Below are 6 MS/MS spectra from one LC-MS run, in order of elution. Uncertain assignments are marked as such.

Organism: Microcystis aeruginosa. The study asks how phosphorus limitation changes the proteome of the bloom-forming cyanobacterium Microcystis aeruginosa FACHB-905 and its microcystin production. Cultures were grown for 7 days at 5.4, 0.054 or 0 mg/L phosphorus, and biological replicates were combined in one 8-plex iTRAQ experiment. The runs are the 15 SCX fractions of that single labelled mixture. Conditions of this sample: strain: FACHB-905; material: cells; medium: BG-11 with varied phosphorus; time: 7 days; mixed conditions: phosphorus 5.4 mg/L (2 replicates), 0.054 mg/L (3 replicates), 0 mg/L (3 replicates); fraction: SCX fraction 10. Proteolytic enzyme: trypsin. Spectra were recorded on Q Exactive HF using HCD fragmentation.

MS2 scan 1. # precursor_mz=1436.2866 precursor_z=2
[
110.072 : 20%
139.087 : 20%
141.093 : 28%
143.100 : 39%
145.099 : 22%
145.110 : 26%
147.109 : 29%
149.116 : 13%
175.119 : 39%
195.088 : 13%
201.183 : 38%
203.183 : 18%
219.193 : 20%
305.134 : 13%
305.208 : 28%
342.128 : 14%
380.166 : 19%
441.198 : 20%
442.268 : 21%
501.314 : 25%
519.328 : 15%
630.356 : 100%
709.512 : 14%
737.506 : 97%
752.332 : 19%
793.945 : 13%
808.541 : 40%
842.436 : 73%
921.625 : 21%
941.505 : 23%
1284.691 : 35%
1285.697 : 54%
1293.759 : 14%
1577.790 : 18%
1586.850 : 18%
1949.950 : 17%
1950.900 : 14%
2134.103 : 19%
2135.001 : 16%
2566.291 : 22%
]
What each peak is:
175.119  y1
342.128  internal-PDE
441.198  internal-VPDE
501.314  y4
630.356  y5
709.512  a1
737.506  b1
808.541  b2
842.436  y7
921.625  b3
941.505  y8
1284.691  y11
1285.697  y11 13C
Peptide: (itraq8)-K(itraq8)ALGWEYEPFVVPDEVLNR selected as M+2 (99%)
Backbone bonds with an ion: 9 of 18
Observed mass: 2870.559 Da (M+2 peak)
Order taken from the database: G4-E8, P9-V11, P13-D14, V16-N18

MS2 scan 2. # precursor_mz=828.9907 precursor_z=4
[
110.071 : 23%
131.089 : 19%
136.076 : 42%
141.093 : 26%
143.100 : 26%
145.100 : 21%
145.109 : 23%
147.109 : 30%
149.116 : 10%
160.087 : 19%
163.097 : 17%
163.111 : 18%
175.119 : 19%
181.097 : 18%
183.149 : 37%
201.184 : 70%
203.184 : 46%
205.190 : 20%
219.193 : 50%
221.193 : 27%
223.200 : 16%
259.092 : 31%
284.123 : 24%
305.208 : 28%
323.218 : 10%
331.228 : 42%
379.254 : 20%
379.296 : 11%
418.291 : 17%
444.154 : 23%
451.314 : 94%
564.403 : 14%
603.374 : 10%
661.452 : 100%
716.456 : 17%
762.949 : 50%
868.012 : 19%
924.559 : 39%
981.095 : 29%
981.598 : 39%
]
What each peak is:
284.123  internal-PGE
331.228  y3^2
444.154  internal-PGEC(cam)
451.314  y1
564.403  y2
603.374  b3
661.452  y3
716.456  b4
762.949  b8^2
868.012  b10^2
924.559  b11^2
981.095  b12^2
981.598  b12^2 13C
Peptide: (itraq8)-GQLIFN(deam)NK(itraq8)PILLPGEC(cam)FVPIK(itraq8) selected as M+2 (50%); (itraq8)-GQLIFNN(deam)K(itraq8)PILLPGEC(cam)FVPIK(itraq8) selected as M+2 (30%)
Observed mass: 3311.934 Da (M+2 peak)

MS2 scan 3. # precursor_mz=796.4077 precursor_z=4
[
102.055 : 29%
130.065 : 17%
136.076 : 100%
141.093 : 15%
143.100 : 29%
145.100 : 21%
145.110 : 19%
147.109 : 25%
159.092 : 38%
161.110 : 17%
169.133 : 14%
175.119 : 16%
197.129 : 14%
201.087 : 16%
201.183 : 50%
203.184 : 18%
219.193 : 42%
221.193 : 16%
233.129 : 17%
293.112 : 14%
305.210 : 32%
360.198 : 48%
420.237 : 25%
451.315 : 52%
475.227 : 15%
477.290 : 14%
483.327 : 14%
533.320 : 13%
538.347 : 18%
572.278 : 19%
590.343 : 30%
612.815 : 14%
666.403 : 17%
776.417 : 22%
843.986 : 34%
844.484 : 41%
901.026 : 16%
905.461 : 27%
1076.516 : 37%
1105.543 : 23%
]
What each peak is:
102.055  immonium E
136.076  immonium Y
159.092  immonium W
175.119  y1
305.210  tag ion
360.198  y3
420.237  b1
475.227  y4
533.320  b2
572.278  y5
590.343  b3
776.417  b4
905.461  b5
1076.516  y9
1105.543  b7
Peptide: (itraq8)-DLGWEAEYEYIK(itraq8)PYIMPN(deam)GQR selected as M+1 (75%)
Observed mass: 3181.602 Da (M+1 peak)

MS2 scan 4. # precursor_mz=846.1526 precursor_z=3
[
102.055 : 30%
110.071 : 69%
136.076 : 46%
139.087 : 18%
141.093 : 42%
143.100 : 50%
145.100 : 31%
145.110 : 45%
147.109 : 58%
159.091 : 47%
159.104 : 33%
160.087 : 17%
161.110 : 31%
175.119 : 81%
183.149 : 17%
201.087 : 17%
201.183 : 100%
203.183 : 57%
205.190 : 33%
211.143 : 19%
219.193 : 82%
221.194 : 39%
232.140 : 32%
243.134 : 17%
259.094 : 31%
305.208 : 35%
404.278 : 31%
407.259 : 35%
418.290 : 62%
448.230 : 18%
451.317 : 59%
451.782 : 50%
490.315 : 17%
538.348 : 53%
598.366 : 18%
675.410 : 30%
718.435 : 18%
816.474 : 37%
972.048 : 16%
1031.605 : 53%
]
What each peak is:
102.055  immonium E
110.071  immonium H
404.278  b1
451.317  y1
538.348  y2
675.410  y3
718.435  b5
1031.605  b8
Peptide: (itraq8)-VGGLSIAEVAQEAIAFHSK(itraq8) selected as M+1 (85%)
Backbone bonds with an ion: 6 of 18
Observed mass: 2535.436 Da (M+1 peak)
Order taken from the database: G2-S5, I6-E8, V9-F16

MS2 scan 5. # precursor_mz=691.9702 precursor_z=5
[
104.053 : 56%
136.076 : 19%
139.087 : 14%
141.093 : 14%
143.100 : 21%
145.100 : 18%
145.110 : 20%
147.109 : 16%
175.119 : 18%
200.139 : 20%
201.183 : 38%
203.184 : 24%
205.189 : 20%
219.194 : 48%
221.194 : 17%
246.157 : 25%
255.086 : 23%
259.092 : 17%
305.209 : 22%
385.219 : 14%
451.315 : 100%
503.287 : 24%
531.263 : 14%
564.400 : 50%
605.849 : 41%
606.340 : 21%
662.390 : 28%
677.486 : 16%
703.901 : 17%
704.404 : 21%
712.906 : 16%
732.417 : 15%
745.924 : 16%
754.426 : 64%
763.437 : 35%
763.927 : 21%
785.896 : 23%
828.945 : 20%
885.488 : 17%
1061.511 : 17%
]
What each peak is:
104.053  immonium M
305.209  tag ion
451.315  y1
564.400  y2
605.849  b6^2
662.390  b7^2
677.486  y3
703.901  b8-H2O^2
704.404  b8-NH3^2
712.906  b8^2
754.426  b9-H2O^2
763.437  b9^2
828.945  b10^2
885.488  b11^2
Peptide: (itraq8)-GEK(itraq8)ETGITTMLMDAGMDTGPMLLK(itraq8) selected as M+3 (90%)
Backbone bonds with an ion: 9 of 23
Observed mass: 3454.815 Da (M+3 peak)
Order taken from the database: G1-G6, M12-M21

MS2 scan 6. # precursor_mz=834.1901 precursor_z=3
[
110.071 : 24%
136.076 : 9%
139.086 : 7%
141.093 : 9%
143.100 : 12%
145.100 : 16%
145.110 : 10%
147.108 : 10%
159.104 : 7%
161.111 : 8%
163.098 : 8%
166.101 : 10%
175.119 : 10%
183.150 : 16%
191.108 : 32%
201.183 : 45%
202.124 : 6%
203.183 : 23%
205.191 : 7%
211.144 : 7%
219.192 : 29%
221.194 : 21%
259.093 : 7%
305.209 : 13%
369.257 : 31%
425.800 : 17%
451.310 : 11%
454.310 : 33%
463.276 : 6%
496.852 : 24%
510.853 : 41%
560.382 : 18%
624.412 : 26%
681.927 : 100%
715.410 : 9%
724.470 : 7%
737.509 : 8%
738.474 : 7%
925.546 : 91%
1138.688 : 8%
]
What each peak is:
175.119  y1
183.150  internal-PI-CO
211.144  internal-PI
305.209  tag ion
369.257  b1^2
425.800  b2^2
454.310  b3^2
463.276  y8^2
510.853  b4^2
560.382  b5^2
624.412  b6^2
681.927  b7^2
715.410  y6
737.509  b1
738.474  b8^2
925.546  y8
Peptide: (itraq8)-K(itraq8)IGLVQDLVPILEQVAR selected as M+1 (99%)
Backbone bonds with an ion: 11 of 16
Observed mass: 2499.548 Da (M+1 peak)
Order taken from the database: P10-I11, L12-A16